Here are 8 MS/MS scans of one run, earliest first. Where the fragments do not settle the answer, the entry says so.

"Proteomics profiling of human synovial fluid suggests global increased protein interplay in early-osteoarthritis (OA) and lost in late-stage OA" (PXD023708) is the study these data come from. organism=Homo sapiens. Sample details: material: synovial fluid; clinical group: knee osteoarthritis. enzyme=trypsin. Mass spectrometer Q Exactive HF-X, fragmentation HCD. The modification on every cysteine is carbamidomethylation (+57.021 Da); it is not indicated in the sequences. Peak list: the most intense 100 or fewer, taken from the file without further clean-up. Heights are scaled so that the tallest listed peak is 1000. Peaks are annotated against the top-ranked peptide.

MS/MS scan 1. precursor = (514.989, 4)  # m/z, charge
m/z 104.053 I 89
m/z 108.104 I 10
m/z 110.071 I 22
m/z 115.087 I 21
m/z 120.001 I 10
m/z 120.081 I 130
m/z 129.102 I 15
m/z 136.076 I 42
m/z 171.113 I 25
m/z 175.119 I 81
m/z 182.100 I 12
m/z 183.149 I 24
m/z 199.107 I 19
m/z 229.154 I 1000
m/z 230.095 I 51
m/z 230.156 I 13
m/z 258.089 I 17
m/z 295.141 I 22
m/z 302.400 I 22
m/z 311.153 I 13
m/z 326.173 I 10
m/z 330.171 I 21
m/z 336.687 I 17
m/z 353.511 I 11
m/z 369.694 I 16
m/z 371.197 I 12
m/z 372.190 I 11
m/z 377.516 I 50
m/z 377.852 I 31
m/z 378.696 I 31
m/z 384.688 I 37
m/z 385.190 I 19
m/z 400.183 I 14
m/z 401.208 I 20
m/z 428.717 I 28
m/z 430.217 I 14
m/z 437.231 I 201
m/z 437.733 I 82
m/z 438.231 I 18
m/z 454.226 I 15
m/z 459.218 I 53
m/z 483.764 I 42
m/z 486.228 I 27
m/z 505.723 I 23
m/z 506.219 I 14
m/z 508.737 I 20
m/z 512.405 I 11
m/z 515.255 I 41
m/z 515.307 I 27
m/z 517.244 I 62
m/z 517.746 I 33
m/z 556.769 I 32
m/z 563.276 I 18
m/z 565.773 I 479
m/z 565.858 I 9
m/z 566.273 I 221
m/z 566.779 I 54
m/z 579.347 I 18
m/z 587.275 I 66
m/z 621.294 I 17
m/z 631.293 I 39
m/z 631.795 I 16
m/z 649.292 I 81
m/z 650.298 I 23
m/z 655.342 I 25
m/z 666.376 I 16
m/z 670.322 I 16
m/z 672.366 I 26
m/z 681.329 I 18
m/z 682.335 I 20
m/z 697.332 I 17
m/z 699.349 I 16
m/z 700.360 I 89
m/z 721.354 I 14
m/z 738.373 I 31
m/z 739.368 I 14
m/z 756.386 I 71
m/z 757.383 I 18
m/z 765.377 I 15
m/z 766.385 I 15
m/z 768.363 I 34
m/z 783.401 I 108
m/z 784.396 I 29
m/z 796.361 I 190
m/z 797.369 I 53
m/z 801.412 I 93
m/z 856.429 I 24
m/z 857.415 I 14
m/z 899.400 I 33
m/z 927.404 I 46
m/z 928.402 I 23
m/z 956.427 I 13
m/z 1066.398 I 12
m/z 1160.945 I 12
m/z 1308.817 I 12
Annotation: 175.119 [y1 +R], 563.276 [y5], 437.231 [y8++ +PGR], 517.244 [y9++ +C], 565.773 [y10++ +P], 377.516 [y10+++], 631.293 [y11++ +M], 371.197 [b3 +DVR], 486.228 [b4 +D], 649.292 [b5 +Y], 796.361 [b6 +F], 927.404 [b7 +M], 856.429 [y8-NH3], 428.717 [y8-NH3++], 508.737 [y9-NH3++], 621.294 [a5], 768.363 [a6], 899.400 [a7], 104.053 [imm M], 110.071 [imm H], 120.081 [imm F], 136.076 [imm Y], 377.852 [y10+++ isotope], 437.733 [y8++ isotope], 438.231 [y8++ 2nd isotope], 517.746 [y9++ isotope], 566.273 [y10++ isotope], 566.779 [y10++ 2nd isotope], 631.795 [y11++ isotope], 650.298 [b5 isotope], 797.369 [b6 isotope], 928.402 [b7 isotope]
Best match: DVRDYFMPCPGRGHGHR
Est. probability: 0.99
Not ruled out: none in contention
Explained intensity: 47%

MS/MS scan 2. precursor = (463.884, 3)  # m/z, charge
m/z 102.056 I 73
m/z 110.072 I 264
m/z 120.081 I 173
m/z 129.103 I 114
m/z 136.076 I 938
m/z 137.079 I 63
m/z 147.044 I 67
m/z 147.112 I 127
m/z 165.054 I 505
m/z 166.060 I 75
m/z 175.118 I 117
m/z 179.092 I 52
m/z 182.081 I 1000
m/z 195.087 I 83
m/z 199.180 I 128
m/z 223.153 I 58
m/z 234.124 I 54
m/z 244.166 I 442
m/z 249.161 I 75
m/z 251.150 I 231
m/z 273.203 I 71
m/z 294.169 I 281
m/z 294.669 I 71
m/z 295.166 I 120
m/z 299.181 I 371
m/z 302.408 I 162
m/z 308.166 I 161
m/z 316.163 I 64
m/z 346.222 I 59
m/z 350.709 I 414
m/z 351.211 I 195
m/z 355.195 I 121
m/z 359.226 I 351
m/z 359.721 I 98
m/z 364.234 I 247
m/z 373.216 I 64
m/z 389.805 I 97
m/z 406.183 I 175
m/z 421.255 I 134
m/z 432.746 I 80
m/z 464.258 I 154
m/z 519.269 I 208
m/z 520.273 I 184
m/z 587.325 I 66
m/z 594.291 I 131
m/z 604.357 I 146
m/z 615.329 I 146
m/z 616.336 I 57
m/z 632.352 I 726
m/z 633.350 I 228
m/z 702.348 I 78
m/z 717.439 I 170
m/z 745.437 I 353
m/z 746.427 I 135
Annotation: 147.112 [y1 +K], 244.166 [y2 +P], 373.216 [y3 +E], 251.150 [b2 +LH], 364.234 [b3 +I], 594.291 [b5 +DD], 129.103 [y1-H2O], 355.195 [y3-H2O], 316.163 [y5-H2O++], 346.222 [b3-H2O], 223.153 [a2], 102.056 [imm E], 110.072 [imm H], 120.081 [imm F]
Best match: LHIDDM[Oxidation]EFEPK
Est. probability: 0.99
Not ruled out: none in contention
Explained intensity: 20%

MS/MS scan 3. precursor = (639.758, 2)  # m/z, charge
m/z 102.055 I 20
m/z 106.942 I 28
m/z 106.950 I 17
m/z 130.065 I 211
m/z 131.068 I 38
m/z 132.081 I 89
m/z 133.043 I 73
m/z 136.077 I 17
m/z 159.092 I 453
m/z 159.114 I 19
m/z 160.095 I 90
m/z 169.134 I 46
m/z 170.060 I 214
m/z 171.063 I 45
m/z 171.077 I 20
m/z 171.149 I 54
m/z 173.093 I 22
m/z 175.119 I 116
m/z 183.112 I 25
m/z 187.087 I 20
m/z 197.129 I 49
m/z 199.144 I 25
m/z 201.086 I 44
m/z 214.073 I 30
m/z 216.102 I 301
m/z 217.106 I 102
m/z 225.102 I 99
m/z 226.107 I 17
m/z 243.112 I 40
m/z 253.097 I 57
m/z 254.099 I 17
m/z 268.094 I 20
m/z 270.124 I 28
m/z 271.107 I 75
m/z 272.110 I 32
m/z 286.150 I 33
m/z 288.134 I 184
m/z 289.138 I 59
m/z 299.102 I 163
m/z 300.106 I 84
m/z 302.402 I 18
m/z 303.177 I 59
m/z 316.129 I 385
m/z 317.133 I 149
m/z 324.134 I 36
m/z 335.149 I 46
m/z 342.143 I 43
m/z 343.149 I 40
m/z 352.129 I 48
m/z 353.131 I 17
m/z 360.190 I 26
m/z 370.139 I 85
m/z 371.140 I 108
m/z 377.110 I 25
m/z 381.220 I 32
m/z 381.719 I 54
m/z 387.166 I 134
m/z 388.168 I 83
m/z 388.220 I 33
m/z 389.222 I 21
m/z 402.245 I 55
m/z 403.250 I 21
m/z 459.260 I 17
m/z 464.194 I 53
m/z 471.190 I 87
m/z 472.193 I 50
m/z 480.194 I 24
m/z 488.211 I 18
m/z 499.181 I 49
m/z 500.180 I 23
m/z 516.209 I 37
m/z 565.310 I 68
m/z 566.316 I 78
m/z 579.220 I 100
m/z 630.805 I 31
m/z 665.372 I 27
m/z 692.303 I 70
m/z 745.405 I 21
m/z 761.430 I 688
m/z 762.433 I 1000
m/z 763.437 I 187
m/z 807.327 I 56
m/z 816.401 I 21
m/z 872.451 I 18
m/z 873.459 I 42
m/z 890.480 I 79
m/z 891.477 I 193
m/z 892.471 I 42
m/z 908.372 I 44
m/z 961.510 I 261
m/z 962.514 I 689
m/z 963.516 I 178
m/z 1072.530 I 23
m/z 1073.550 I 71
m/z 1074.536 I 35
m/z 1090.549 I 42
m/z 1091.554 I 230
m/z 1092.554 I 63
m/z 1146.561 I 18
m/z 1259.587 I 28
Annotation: 175.119 [y1 +R], 335.149 [y2 +C], 464.194 [y3 +E], 579.220 [y4 +D], 692.303 [y5 +I], 807.327 [y6 +D], 908.372 [y7 +T], 371.140 [b3 +[Gln->pyro-Glu]-QVC], 183.112 [a2], 102.055 [imm E], 133.043 [imm C(cam)]
Best match: [Gln->pyro-Glu]-QVCTDIDECR
Est. probability: 0.90
Not ruled out: none in contention
Explained intensity: 8%
Probably mixed in: WEAEPVYVQR, 2+, precursor 638.82. Ions: 303.177 [y2], 316.129 [b2], 387.166 [b3], 402.245 [y3], 516.209 [b4], 565.310 [y4], 761.430 [y6], 961.510 [y8], 1090.549 [y9]

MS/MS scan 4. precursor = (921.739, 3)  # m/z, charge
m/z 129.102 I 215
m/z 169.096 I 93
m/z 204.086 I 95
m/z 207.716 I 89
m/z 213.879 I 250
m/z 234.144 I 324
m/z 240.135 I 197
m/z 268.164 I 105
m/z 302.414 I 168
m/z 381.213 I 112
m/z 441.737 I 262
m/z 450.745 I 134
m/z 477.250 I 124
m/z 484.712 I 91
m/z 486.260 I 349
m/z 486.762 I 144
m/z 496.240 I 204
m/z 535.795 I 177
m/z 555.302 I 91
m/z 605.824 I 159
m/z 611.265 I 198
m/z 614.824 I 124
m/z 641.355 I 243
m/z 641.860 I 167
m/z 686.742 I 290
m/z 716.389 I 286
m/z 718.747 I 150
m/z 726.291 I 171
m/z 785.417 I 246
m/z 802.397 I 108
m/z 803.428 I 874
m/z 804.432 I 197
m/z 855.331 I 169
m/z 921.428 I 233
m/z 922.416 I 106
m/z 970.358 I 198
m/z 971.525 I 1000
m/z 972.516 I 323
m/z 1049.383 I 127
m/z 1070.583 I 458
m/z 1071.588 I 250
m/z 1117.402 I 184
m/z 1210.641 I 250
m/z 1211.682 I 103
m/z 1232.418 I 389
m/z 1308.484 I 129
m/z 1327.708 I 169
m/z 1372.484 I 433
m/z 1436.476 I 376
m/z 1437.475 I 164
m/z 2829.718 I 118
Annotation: 234.144 [y2 +SK], 381.213 [y3 +F], 496.240 [y4 +D], 611.265 [y5 +D], 726.291 [y6 +D], 855.331 [y7 +E], 970.358 [y8 +D], 1117.402 [y9 +M[Oxidation]], 1232.418 [y10 +D], 1436.476 [y12 +GM[Oxidation]], 718.747 [y12++], 716.389 [b8], 803.428 [b9 +S], 450.745 [b10++ +P], 971.525 [b11 +A], 486.260 [b11++], 1070.583 [b12 +V], 535.795 [b12++], 614.824 [b14++ +GT], 1327.708 [b15 +V], 129.102 [y1-H2O], 1372.484 [y12-CH4SO], 686.742 [y12-CH4SO++], 169.096 [b2-NH3], 785.417 [b9-H2O], 441.737 [b10-H2O++], 477.250 [b11-H2O++], 555.302 [b13-H2O++], 1210.641 [b14-H2O], 605.824 [b14-H2O++], 268.164 [PAV internal], 486.762 [b11++ isotope], 804.432 [b9 isotope], 1071.588 [b12 isotope], 1437.475 [y12 isotope]
Best match: KGISTSAASPAVGTVGM[Oxidation]DM[Oxidation]DEDDDFSK
Est. probability: 0.99
Not ruled out: none in contention
Explained intensity: 78%

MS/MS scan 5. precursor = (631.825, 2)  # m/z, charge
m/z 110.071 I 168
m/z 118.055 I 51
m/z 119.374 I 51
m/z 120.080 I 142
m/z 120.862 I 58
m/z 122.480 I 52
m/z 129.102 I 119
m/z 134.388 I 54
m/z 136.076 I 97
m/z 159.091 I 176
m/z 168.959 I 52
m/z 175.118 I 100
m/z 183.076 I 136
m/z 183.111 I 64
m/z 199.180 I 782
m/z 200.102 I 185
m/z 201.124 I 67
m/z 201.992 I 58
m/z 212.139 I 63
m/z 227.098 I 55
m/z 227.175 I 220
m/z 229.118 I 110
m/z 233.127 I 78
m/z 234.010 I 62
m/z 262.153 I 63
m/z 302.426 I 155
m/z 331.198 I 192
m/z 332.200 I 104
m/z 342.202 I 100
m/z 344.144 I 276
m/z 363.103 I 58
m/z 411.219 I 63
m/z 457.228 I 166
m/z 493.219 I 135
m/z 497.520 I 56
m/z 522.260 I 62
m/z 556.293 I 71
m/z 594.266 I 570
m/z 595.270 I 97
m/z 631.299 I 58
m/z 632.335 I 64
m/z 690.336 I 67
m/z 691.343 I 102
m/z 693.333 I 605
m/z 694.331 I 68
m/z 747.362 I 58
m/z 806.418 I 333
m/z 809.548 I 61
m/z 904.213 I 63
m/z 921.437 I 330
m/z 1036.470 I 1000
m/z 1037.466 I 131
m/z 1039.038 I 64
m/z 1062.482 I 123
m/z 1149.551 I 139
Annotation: 175.118 [y1 +R], 262.153 [y2 +S], 493.219 [y4 +CA], 594.266 [y5 +T], 693.333 [y6 +V], 806.418 [y7 +L], 921.437 [y8 +D], 1036.470 [y9 +D], 1149.551 [y10 +L], 227.175 [b2 +LL], 342.202 [b3 +D], 457.228 [b4 +D], 199.180 [a2], 183.111 [VT-H2O internal], 201.124 [VT internal], 229.118 [LD internal], 344.144 [LDD internal], 595.270 [y5 isotope], 694.331 [y6 isotope], 1037.466 [y9 isotope]
Best match: LLDDLVTCASR
Est. probability: 0.99
Not ruled out: none in contention
Explained intensity: 64%

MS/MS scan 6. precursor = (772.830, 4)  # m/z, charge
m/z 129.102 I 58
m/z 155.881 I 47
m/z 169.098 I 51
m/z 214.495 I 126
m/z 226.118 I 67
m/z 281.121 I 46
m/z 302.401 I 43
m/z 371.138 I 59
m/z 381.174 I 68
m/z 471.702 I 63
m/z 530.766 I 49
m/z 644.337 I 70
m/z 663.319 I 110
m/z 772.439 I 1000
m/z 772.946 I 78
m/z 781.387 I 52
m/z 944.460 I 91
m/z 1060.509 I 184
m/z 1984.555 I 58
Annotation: 663.319 [y5], 1060.509 [y9], 530.766 [y9++], 371.138 [b3 +[Gln->pyro-Glu]-QVC]
Best match: [Gln->pyro-Glu]-QVCTDINECETGQHNCVPNSVCINTR
Est. probability: 0.60
Not ruled out: none in contention

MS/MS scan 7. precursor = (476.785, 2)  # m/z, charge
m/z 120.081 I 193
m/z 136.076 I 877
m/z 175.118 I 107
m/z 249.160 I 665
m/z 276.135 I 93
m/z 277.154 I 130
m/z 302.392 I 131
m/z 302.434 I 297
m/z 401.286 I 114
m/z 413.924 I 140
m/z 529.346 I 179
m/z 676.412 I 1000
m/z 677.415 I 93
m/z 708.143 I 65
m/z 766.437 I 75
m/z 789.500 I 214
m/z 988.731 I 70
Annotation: 175.118 [y1 +R], 401.286 [y3 +LL], 529.346 [y4 +Q], 676.412 [y5 +F], 789.500 [y6 +L], 277.154 [b2 +YL], 249.160 [a2], 276.135 [FQ internal], 120.081 [imm F], 136.076 [imm Y], 677.415 [y5 isotope]
Best match: YLFQLLR
Est. probability: 0.99
Not ruled out: none in contention
Explained intensity: 82%

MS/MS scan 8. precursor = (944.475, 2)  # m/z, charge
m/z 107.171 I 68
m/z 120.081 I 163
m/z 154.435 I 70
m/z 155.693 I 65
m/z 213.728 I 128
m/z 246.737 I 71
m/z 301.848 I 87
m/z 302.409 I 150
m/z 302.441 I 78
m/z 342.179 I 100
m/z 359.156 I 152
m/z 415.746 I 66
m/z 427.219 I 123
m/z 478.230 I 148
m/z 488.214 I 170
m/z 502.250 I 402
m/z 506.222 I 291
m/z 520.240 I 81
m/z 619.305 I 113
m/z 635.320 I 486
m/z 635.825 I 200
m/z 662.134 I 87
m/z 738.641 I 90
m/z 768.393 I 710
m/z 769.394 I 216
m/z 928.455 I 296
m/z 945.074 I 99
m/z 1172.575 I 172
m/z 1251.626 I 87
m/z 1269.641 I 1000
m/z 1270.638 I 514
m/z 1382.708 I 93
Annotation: 502.250 [y4], 928.455 [y8], 1172.575 [y10 +PF], 1269.641 [y11 +P], 635.320 [y11++], 1382.708 [y12 +L], 359.156 [b4], 506.222 [b5 +F], 619.305 [b6 +L], 1251.626 [y11-H2O], 488.214 [b5-H2O], 478.230 [a5], 342.179 [PPF internal], 427.219 [PTLD internal], 120.081 [imm F], 635.825 [y11++ isotope], 1270.638 [y11 isotope]
Best match: SDVGFLPPFPTLDPEEK
Est. probability: 0.90
Not ruled out: none in contention
Explained intensity: 69%